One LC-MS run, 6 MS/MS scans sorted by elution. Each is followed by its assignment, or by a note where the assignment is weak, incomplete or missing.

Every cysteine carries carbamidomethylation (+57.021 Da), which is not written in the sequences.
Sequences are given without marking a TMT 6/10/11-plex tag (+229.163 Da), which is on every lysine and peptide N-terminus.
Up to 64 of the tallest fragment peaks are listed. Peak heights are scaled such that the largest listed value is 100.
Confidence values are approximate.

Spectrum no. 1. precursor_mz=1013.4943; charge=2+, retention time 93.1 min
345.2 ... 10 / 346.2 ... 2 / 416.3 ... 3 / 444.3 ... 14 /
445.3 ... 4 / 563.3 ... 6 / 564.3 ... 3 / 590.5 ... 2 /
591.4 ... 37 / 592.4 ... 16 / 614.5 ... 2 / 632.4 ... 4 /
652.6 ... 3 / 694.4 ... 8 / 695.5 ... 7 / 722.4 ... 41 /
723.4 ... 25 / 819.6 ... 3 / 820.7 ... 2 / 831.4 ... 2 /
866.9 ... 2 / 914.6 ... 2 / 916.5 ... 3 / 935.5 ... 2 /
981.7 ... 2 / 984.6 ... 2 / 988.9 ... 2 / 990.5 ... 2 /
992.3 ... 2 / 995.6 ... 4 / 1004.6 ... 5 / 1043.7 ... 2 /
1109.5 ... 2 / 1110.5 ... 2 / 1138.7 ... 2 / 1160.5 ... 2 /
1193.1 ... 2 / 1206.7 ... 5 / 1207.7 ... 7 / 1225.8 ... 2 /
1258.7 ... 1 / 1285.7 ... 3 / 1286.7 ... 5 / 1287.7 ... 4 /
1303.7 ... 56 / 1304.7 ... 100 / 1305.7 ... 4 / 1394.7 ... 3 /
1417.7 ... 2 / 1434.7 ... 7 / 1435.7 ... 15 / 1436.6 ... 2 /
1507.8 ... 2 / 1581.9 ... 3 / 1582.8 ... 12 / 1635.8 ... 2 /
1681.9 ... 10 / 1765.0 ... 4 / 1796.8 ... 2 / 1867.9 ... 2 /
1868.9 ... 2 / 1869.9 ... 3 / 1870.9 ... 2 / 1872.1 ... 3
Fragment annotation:
- 345.2: b1
- 416.3: a2
- 444.3: b2
- 445.3: b2 13C
- 563.3: a3
- 591.4: b3
- 592.4: b3 13C
- 632.4: y5
- 652.6: y12^2+
- 694.4: a4
- 722.4: b4
- 723.4: b4 13C
- 819.6: b5
- 831.4: y7-NH3
- 916.5: b6
- 935.5: y8
- 1206.7: y11
- 1285.7: y12-H2O
- 1286.7: y12-NH3
- 1287.7: y12-NH3 13C
- 1303.7: y12
- 1417.7: y13-NH3
- 1434.7: y13
- 1581.9: y14
Hits: {"DVFMPPSSSSELQESR picked at isotope +1": 0.99}
Protein's organism: Homo sapiens

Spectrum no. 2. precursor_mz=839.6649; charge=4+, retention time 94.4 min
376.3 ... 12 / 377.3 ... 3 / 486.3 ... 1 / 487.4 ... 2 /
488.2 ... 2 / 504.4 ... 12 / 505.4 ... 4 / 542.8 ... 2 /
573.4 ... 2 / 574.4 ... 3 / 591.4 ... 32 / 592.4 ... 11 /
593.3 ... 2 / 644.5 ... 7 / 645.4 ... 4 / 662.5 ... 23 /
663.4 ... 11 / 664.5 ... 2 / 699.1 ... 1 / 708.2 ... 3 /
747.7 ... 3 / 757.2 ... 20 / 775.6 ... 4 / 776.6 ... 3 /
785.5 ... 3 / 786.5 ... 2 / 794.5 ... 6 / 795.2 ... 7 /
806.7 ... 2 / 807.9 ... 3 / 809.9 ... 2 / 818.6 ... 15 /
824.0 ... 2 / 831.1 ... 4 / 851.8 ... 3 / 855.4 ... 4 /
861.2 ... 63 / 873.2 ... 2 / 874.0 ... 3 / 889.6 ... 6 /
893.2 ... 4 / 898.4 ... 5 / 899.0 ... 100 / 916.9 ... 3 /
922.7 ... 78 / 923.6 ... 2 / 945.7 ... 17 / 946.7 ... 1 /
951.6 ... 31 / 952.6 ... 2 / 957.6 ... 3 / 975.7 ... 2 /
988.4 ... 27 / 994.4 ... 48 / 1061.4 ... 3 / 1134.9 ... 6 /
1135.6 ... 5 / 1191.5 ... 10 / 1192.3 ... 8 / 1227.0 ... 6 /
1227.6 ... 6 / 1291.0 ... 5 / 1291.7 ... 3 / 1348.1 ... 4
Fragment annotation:
- 376.3: y1
- 377.3: y1 13C
- 487.4: y2-NH3
- 504.4: y2
- 505.4: y2 13C
- 574.4: y3-NH3
- 591.4: y3
- 592.4: y3 13C
- 644.5: y4-H2O
- 662.5: y4
- 663.4: y4 13C
- 757.2: b20^3+
- 775.6: y5
- 818.6: b15-H2O^2+ or b22^3+
- 861.2: b23^3+
- 899.0: b24^3+
- 922.7: b25^3+
- 951.6: b26^3+ or b17-H2O^2+
- 957.6: y7-NH3
- 994.4: b27^3+
- 1061.4: b19^2+
- 1134.9: b20^2+
- 1191.5: b21^2+
- 1291.0: b23^2+
Hits: {"EEHGSGAADANQAEGHESN[Deamidated]FIAQLASQK": 0.40, "EEHGSGAADAN[Deamidated]QAEGHESNFIAQLASQK": 0.25, "EEHGSGAADANQAEGHESNFIAQLASQK picked at isotope +1": 0.15, "EEHGSGAADANQ[Deamidated]AEGHESNFIAQLASQK": 0.05}
The extra dalton could be deamidation or an isotope peak.
Protein's organism: Homo sapiens

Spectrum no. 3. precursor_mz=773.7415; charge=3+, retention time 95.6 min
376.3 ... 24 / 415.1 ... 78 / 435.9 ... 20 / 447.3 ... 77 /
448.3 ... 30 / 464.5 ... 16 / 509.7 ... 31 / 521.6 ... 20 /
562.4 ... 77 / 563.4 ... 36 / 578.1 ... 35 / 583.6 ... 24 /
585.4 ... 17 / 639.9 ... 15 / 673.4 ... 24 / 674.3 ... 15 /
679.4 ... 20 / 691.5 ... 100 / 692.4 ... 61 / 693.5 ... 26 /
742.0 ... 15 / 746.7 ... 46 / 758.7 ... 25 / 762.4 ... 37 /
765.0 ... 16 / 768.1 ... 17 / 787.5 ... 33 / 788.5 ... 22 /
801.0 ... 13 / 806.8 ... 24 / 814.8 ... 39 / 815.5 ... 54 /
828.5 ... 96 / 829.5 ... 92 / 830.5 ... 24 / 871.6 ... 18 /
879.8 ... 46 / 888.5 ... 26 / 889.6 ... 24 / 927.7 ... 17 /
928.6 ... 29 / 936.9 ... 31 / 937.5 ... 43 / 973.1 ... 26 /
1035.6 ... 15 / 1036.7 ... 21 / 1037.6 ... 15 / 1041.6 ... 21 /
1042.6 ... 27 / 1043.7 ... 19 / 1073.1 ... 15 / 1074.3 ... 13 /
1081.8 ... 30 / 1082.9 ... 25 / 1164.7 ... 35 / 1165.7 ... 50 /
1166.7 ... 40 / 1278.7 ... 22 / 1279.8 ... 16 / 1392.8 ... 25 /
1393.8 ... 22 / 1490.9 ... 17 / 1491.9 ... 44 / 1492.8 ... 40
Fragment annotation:
- 376.3: y1
- 447.3: y2
- 448.3: y2 13C
- 464.5: y6^2+
- 521.6: y7^2+
- 562.4: y3
- 563.4: y3 13C
- 578.1: y8^2+
- 583.6: b8^2+
- 639.9: b9^2+
- 673.4: b4
- 691.5: y4
- 746.7: b11^2+
- 768.1: p-H2O^3+
- 814.8: b12^2+
- 828.5: y5
- 871.6: b6-H2O
- 879.8: b13^2+
- 927.7: y6
- 936.9: b14^2+
- 1036.7: b7
- 1037.6: b7 13C
- 1041.6: y7
- 1165.7: b8
- 1166.7: b8 13C
- 1278.7: b9
- 1279.8: b9 13C
- 1392.8: b10
- 1393.8: b10 13C
- 1491.9: b11
- 1492.8: b11 13C
Hits: {"QN[Deamidated]LSDTFEINVHEDAK": 0.35, "QNLSDTFEINVHEDAK picked at isotope +1": 0.30, "QNLSDTFEIN[Deamidated]VHEDAK": 0.20, "Q[Deamidated]NLSDTFEINVHEDAK": 0.05}
The extra dalton could be deamidation or an isotope peak.
Protein's organism: Homo sapiens

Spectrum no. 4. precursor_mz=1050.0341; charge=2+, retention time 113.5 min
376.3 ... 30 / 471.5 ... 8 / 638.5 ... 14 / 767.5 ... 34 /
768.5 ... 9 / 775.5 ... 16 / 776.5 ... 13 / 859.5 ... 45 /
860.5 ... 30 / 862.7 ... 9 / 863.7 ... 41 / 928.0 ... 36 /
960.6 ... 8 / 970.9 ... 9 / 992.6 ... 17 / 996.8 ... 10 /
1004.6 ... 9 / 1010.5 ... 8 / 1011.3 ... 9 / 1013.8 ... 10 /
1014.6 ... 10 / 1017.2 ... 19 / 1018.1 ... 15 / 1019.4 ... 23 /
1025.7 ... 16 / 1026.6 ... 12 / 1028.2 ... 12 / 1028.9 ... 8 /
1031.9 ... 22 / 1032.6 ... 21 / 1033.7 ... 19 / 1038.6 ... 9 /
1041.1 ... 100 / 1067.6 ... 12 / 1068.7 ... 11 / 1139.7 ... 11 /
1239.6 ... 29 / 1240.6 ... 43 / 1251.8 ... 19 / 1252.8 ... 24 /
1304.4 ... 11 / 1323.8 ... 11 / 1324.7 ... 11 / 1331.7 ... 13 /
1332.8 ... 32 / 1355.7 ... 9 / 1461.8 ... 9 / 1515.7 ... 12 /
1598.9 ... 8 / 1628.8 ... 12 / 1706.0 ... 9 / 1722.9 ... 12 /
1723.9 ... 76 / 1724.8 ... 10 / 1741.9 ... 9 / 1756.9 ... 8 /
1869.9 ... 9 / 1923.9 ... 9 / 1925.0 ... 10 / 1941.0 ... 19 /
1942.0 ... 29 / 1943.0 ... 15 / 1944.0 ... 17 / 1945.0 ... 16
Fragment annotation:
- 376.3: y1
- 471.5: b2
- 638.5: y3
- 767.5: y4
- 768.5: y4 13C
- 859.5: b5
- 860.5: b5 13C
- 960.6: b6
- 1014.6: b7-NH3
- 1041.1: p-H2O^2+
- 1139.7: y8
- 1240.6: y9
- 1332.8: b10
- 1355.7: y10
- 1461.8: b11
- 1515.7: y11
- 1628.8: y12
- 1723.9: b13
- 1724.8: b13 13C
- 1756.9: y13
Hits: {"LQLCDTAGQ[Deamidated]DEFDK": 0.50, "LQLCDTAGQDEFDK picked at isotope +1": 0.40}
The extra dalton could be deamidation or an isotope peak.
Protein's organism: Homo sapiens

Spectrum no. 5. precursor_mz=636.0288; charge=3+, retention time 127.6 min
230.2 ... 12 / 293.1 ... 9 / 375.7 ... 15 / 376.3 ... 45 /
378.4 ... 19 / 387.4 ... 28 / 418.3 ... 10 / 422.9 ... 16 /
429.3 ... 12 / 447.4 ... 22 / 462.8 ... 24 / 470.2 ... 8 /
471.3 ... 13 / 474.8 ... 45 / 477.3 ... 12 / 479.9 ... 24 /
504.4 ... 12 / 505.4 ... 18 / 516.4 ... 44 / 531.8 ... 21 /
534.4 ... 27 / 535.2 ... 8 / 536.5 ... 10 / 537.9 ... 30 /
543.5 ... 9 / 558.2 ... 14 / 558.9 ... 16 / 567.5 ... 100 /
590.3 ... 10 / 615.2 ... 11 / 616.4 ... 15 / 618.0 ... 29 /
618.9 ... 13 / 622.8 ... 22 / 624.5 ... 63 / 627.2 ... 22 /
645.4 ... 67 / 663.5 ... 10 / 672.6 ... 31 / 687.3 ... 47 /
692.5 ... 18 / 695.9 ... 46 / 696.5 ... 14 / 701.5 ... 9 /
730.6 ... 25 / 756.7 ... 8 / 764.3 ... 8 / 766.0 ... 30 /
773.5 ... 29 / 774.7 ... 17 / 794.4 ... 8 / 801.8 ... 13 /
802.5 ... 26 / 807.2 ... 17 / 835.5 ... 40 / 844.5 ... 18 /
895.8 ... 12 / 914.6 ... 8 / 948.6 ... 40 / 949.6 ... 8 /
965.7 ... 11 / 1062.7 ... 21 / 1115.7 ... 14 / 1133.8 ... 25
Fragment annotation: no assignments
Hits: none found

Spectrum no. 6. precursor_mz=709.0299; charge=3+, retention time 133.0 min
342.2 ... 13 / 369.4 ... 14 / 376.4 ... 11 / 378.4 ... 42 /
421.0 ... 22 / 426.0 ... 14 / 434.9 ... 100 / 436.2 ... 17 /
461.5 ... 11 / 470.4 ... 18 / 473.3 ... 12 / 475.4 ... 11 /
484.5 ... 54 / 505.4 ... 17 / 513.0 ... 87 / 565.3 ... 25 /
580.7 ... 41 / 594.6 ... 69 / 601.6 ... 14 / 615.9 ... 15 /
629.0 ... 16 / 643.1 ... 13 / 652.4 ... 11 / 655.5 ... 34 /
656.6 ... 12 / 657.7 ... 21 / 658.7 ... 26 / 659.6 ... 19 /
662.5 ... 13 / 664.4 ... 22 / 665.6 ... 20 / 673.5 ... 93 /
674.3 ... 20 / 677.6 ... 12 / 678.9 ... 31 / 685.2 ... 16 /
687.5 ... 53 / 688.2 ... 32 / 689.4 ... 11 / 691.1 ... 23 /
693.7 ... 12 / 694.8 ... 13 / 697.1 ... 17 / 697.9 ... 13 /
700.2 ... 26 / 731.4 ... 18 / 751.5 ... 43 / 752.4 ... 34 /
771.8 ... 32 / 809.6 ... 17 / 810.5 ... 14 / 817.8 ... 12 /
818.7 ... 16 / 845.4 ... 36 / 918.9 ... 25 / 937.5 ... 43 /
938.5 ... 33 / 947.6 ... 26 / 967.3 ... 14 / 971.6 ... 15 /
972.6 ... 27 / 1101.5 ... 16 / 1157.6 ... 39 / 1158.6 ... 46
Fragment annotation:
- 376.4: y7^2+
- 378.4: b5^2+
- 434.9: b6^2+
- 436.2: y4
- 484.5: b7^2+
- 513.0: b8^2+
- 565.3: y5
- 594.6: b9^2+
- 629.0: y11^2+
- 664.4: y6
- 687.5: b10^2+
- 751.5: y7
- 845.4: b13^2+
- 918.9: b14^2+
- 937.5: y8
- 938.5: y8 13C
- 1157.6: y10
Hits: {"TAHSELVGYWSVEFGGR picked at isotope +1": 0.99}
Protein's organism: Homo sapiens

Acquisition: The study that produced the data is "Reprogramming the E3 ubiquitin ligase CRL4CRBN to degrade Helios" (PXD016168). The sample was prepared from Homo sapiens. Conditions of this sample: run type: fraction series; strain: Jurkat; material: cells; health: T-cell acute lymphoblastic leukemia cell line; time: 4 hours; tmt channels: vehicle (DMSO) x3, ALV1 1 µM, ALV2 1 µM; fraction: 17. Proteins were proteolysed with trypsin. Instrument = Orbitrap Fusion Lumos; fragmentation = CID. The fragment scans are low resolution (about ±0.5 m/z).